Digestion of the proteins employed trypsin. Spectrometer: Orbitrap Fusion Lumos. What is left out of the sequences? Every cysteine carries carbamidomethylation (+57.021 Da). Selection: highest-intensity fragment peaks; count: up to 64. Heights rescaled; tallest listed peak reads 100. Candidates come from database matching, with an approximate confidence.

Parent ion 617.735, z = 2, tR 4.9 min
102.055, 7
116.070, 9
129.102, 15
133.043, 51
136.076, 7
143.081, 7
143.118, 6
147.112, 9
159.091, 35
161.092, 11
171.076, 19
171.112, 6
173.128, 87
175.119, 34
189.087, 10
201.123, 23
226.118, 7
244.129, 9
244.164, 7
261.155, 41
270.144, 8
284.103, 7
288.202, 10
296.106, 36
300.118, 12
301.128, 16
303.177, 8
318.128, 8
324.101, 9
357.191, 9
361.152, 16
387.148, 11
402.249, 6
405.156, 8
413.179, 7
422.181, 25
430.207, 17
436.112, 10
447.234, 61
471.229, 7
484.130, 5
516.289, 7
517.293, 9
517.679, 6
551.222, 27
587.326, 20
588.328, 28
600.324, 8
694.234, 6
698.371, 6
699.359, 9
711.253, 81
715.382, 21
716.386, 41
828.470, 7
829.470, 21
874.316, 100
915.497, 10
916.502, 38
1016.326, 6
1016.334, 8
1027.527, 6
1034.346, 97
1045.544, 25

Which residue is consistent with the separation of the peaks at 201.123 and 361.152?
It works out to 160.029, which fits cysteine (C) with carbamidomethylation (residue mass 160.031).

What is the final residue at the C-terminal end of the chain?
The residue is arginine (R).

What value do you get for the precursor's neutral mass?
1233.455 Da, obtained as 2 × (m/z − 1.00728).

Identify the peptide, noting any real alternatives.
SLCYCESCR (0.99)

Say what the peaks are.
{"175.119": "y1", "422.181": "y3", "551.222": "y4", "711.253": "y5", "874.316": "y6", "1034.346": "y7", "517.679": "y7²⁺", "201.123": "b2", "361.152": "b3", "405.156": "y3-NH3", "694.234": "y5-NH3", "1016.334": "y7-H2O", "173.128": "a2", "296.106": "CY-CO internal", "324.101": "CY internal", "484.130": "CYC internal", "102.055": "E immonium", "133.043": "C(cam) immonium", "136.076": "Y immonium"}